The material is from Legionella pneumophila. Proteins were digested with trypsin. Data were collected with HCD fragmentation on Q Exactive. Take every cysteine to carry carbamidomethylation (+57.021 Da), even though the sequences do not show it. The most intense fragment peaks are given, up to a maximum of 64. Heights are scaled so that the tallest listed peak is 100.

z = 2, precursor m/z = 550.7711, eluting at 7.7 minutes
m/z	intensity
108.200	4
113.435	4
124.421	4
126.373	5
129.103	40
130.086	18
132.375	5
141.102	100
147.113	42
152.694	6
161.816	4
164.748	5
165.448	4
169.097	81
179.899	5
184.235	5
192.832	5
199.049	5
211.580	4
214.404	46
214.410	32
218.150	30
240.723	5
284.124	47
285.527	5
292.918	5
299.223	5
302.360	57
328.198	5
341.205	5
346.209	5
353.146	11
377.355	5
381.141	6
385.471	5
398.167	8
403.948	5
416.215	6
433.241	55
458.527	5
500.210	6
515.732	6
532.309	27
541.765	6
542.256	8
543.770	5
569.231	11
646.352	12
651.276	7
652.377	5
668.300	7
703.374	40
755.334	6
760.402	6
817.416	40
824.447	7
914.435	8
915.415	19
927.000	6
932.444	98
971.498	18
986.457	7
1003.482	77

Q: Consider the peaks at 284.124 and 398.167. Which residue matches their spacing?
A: The match is asparagine (N): gap 114.043, residue mass 114.043.

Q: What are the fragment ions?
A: 147.113 -> y(1) | 218.150 -> y(2) | 346.209 -> y(3) | 433.241 -> y(4) | 532.309 -> y(5) | 646.352 -> y(6) | 703.374 -> y(7) | 817.416 -> y(8) | 932.444 -> y(9) | 1003.482 -> y(10) | 169.097 -> b(2) | 284.124 -> b(3) | 398.167 -> b(4) | 569.231 -> b(6) | 668.300 -> b(7) | 755.334 -> b(8) | 129.103 -> y(1)-18 | 130.086 -> y(1)-17 | 328.198 -> y(3)-18 | 416.215 -> y(4)-17 | 914.435 -> y(9)-18 | 915.415 -> y(9)-17 | 986.457 -> y(10)-17 | 381.141 -> b(4)-17 | 651.276 -> b(7)-17 | 141.102 -> a(2) | 541.765 -> prec-18(2+) | 542.256 -> prec-17(2+)

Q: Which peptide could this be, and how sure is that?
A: PADNGNVSQAK - very strong

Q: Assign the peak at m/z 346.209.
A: mz=346.209; ion=y(3); description=the last 3 residues (QAK), charge 1+

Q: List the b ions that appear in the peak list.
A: b2, b3, b4, b6, b7 and b8.

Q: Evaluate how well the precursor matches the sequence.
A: From the calculated m/z, 550.7702, an error of +1.7 ppm follows.